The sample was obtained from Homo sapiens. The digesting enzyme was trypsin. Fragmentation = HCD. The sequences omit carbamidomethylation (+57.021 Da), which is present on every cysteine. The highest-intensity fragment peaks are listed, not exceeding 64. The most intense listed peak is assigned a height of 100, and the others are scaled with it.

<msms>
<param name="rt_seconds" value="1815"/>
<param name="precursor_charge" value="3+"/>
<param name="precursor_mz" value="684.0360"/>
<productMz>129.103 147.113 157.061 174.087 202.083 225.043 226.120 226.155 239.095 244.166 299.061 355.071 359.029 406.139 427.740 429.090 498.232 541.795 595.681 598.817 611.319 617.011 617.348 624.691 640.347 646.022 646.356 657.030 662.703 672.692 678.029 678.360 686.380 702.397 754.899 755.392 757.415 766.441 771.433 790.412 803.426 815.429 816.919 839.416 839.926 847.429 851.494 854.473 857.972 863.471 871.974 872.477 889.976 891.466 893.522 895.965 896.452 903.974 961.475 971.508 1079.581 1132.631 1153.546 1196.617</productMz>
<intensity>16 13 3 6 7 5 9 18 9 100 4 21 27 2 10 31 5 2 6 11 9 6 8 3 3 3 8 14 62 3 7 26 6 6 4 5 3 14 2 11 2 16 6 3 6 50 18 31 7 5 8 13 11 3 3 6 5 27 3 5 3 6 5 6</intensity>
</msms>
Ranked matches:
#1 NSM[Oxidation]GIKRPAPQPASGANIPK, 0.99
Modified residues: oxidation on M3 | Matched intensity: 66% | Protein's organism: Homo sapiens | Observed mass: 2049.086 Da
Peak annotations: y1-H2O = 129.103, y1 = 147.113, a2 = 174.087, b2 = 202.083, int(PQ) = 226.120, y2-H2O = 226.155, y2 = 244.166, b4 = 406.139, y9²⁺ = 427.740, int(PASGAN) = 498.232, b11²⁺ = 598.817, y18³⁺ = 617.011, y18³⁺ M+1 = 617.348, y19³⁺ = 646.022, precursor-CH4SO³⁺ = 662.703, precursor-H2O³⁺ = 678.029, precursor-NH3³⁺ = 678.360, y7 = 686.380, y14²⁺ = 702.397, b15²⁺ = 754.899, y8 = 757.415, y15²⁺ = 766.441, b16²⁺ = 790.412, b7 = 803.426, b17²⁺ = 847.429, y17²⁺ = 851.494, y9 = 854.473, b18²⁺ = 903.974, b9 = 971.508, y11 = 1079.581, y12-H2O = 1132.631, b11 = 1196.617